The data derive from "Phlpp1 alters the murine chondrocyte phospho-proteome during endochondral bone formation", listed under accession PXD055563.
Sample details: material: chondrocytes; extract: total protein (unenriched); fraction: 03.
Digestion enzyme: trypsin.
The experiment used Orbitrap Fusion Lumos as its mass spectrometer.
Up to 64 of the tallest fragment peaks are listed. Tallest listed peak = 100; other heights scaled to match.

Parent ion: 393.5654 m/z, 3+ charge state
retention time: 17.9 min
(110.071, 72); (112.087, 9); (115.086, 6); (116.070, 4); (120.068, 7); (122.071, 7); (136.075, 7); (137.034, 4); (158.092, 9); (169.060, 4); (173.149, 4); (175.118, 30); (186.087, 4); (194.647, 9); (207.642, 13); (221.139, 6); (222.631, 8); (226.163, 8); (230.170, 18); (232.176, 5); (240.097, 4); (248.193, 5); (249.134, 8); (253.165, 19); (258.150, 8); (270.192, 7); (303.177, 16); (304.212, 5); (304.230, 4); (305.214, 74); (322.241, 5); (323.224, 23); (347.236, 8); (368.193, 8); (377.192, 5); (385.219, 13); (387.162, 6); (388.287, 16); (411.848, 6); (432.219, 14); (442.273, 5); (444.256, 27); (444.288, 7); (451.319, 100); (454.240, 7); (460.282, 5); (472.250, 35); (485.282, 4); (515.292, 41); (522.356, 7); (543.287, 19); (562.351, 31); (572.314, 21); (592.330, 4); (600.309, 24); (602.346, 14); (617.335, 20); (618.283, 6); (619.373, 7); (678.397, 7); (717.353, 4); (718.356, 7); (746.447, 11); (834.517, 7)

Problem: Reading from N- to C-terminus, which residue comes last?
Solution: Lysine, symbol K.

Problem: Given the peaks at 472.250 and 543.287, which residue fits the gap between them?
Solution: The match is alanine (A): gap 71.037, residue mass 71.037.

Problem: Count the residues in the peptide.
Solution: A total of 8 residues.

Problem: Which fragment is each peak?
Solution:
- y(1)+, 451.32
- y(1)++, 226.16
- b(2)+, 270.19
- b(3)+, 385.22
- b(4)+, 472.25
- b(5)+, 543.29
- b(6)+, 600.31
- y(2)-NH3+, 562.35
- y(3)-NH3+, 619.37
- b(2)-NH3+, 253.17
- b(3)-NH3+, 368.19
- b(4)-H2O+, 454.24
- a(4)+, 444.26
- a(5)+, 515.29
- a(6)+, 572.31
- immonium R-NH3, 112.09
- tag ion, 305.21

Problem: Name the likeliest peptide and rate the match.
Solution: IRDSAGQK(+304.21)
How sure: firm, 99%

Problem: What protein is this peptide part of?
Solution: 6-phosphogluconate dehydrogenase, decarboxylating (Pgd, Q9DCD0), residues 254 to 261.